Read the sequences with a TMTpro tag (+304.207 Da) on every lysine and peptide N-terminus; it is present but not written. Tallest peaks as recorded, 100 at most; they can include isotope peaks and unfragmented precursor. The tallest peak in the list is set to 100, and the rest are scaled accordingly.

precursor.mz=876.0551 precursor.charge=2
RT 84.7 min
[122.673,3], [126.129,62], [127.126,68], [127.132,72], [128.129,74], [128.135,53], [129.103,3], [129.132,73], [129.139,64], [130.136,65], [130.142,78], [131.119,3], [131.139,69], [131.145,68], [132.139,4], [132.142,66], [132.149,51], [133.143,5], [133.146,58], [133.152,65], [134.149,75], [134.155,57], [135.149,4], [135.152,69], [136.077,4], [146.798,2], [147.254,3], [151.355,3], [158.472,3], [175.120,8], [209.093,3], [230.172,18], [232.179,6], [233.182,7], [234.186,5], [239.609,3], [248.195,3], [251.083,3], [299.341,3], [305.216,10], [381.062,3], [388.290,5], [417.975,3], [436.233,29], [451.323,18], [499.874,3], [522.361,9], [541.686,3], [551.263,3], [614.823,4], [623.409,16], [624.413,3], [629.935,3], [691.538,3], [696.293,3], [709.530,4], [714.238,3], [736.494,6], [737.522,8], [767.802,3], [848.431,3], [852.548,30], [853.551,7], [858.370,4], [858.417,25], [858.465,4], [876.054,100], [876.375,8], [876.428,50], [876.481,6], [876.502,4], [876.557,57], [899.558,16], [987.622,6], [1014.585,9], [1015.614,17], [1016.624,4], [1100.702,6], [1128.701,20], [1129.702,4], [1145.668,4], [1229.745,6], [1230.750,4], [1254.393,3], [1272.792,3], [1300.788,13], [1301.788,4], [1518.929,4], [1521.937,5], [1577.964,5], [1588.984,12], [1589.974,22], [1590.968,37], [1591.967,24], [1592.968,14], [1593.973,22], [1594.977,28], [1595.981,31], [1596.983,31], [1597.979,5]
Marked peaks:
- 876.054: prec^2+
- 130.142: reporter
- 134.149: reporter
- 128.129: reporter
- 129.132: reporter
- 127.132: reporter
- 131.139: reporter
- 135.152: reporter
- 131.145: reporter
- 127.126: reporter
- 132.142: reporter
- 133.152: reporter
- 130.136: reporter
- 129.139: reporter
- 126.129: reporter
- 133.146: reporter
- 134.155: reporter
- 128.135: reporter
- 132.149: reporter
- 852.548: b2
- 1128.701: b4
- 451.323: y1
- 1015.614: b3
- 899.558: y5
- 623.409: y3
- 1300.788: b6
- 305.216: tag ion
- 1014.585: y6
- 522.361: y2
- 737.522: b1
- 853.551: b2 isotope
- 987.622: a3
- 1100.702: a4
- 736.494: y4
- 1229.745: b5
- 133.143: reporter
- 1129.702: b4 isotope
- 1301.788: b6 isotope
- 136.077: imm Y
- 135.149: reporter
- 1230.750: b5 isotope
- 709.530: a1
- 132.139: reporter
- 1016.624: b3 isotope
- 1272.792: a6
- 624.413: y3 isotope
Candidate peptides:
1. KDYITAK	0.99
Molecular formula: C62[13C]21H138N12[15N]6O21 | Error: +8.3 ppm | Intensity explained: 73% | Backbone bonds with an ion: 6 of 6 | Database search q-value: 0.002 | Neutral mass: 1750.096 Da | Residues the ladder does not order: none

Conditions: Source species: Mus musculus. Recorded for this sample: run type: fraction series; material: hippocampus; fraction: 10. The protease here was trypsin. Mass spectrometer: Orbitrap Exploris 480. Fragmentation method: HCD.